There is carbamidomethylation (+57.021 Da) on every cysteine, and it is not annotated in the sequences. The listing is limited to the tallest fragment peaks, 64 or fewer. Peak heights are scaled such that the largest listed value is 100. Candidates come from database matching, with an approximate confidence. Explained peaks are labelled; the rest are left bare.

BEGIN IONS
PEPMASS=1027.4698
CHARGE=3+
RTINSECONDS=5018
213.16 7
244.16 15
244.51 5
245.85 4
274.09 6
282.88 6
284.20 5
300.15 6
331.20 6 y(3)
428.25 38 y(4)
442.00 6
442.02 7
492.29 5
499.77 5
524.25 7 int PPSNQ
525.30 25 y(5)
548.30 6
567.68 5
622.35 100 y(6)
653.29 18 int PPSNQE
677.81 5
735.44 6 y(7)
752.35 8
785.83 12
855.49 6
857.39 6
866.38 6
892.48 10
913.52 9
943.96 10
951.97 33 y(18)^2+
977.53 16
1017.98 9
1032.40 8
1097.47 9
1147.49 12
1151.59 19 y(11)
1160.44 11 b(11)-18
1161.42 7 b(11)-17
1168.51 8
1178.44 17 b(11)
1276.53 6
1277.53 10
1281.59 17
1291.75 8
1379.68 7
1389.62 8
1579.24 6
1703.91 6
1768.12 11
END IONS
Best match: GEGSQMMAEEQPPSNQEVSEEALPPPPSK
How sure: very likely
PTMs: none
Chemical formula: C128H202N34O50S2
Monoisotopic mass: 3079.3750 Da
Precursor mass error: +4.1 ppm
Bond coverage: 7 of 28
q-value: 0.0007
Organism: Sparus aurata
Precursor neutral mass: 3079.388 Da

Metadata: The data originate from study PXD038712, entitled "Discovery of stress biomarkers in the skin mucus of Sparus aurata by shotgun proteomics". In terms of species, the sample is from Sparus aurata. Experimental condition: material: skin mucus; treatment: hypoxia. The digest was prepared with trypsin. Instrument of acquisition: Q Exactive.